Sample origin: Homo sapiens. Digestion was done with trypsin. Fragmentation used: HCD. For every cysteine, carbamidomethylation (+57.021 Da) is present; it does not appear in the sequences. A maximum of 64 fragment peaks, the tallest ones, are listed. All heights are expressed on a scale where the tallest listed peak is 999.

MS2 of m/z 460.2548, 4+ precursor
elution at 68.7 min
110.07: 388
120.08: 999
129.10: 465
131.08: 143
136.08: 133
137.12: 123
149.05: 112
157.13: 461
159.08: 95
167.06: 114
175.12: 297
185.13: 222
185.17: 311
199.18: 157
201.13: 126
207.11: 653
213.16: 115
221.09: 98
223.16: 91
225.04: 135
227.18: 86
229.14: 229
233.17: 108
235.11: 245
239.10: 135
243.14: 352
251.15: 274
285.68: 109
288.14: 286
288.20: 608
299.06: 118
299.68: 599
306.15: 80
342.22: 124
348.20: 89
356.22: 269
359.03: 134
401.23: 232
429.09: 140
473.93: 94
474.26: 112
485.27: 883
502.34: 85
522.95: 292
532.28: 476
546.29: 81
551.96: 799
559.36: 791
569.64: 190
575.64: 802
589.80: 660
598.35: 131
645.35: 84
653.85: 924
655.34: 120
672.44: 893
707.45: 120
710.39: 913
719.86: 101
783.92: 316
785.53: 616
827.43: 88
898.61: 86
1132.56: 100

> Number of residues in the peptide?
A total of 15 residues.

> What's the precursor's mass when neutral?
Neutral mass: 1836.990 Da; formula: (m/z − 1.00728) × 4.

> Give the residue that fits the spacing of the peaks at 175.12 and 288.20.
Difference 113.08, in line with leucine or isoleucine (L/I) (residue mass 113.08).

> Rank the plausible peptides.
LASFLKDFDREVEIR [firm]

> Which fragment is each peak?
[(175.12, "y1"), (288.20, "y2"), (401.23, "y6(2+)"), (532.28, "y8(2+)"), (589.80, "y9(2+)"), (653.85, "y10(2+)"), (710.39, "y11(2+)"), (473.93, "y11(3+)"), (783.92, "y12(2+)"), (522.95, "y12(3+)"), (827.43, "y13(2+)"), (551.96, "y13(3+)"), (575.64, "y14(3+)"), (185.13, "b2"), (157.13, "a2"), (131.08, "AS-28 internal"), (159.08, "AS internal"), (207.11, "SF-28 internal"), (235.11, "SF internal"), (243.14, "EI internal"), (288.14, "ASF-18 internal"), (306.15, "ASF internal"), (120.08, "imm(F)"), (474.26, "y11(3+)+i")]

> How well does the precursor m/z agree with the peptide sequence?
Since the calculated m/z is 460.2506, the error works out to +9.1 ppm.

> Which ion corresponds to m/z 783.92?
m/z 783.92 is due to y12(2+), that is, the last 12 residues (FLKDFDREVEIR), charge 2+.

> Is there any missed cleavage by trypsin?
2 found, after K6 and R10.

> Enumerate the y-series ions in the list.
y1, y2, y6, y8, y9, y10, y11, y12, y13 and y14.